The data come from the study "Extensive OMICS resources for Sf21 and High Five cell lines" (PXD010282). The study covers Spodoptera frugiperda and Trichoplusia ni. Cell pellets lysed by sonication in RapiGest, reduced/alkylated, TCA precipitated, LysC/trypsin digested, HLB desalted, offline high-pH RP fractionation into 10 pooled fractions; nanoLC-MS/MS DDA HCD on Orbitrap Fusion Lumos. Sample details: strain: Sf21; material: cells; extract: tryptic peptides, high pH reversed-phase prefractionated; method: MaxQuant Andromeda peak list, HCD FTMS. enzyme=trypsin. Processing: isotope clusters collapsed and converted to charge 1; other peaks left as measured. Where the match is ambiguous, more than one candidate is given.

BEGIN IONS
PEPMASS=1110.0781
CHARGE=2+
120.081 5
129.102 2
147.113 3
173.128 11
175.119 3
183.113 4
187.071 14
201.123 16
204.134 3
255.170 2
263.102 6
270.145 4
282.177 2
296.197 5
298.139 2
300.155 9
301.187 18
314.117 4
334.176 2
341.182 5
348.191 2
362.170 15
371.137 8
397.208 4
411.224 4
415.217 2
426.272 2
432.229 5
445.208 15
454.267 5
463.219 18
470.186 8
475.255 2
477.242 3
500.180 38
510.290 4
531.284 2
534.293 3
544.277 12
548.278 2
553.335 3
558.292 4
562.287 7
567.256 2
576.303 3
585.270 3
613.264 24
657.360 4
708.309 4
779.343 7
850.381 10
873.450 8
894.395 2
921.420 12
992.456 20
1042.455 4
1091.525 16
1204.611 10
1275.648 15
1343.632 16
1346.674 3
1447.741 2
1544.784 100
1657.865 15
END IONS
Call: TVFDVLPTAALVAAAAC(cam)AGGSTR (0.99)
PTMs: carbamidomethylation on C17
Chemical formula: C96H159N27O31S
Theoretical neutral mass: 2218.1416 Da
Precursor mass error: +0.0 ppm
Explained intensity: 63%
Cleavages seen: 18 of 22
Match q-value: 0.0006
Measured neutral mass: 2218.142 Da
Order not shown by the fragments: T1-V2, G19-T22
Assigned peaks: 1544.784 y17, 992.456 y11, 463.219 b4, 1091.525 y12, 201.123 b2, 362.170 internal VFD, 1275.648 y14, 1657.865 y18, 445.208 b4-H2O, 544.277 b5-H2O, 921.420 y10, 173.128 a2, 1204.611 y13, 850.381 y9, 779.343 y8, 562.287 b5, 263.102 internal FD, 341.182 internal PTAA, 454.267 internal PTAAL, 120.081 Imm-F, 708.309 y7, 657.360 b6-H2O, 183.113 b2-H2O, 270.145 internal PTA, 553.335 internal PTAALV, 1346.674 y15, 477.242 y5, 534.293 a5, 175.119 y1, 1447.741 y16, 475.255 internal FDVL, 548.278 y6, 348.191 b3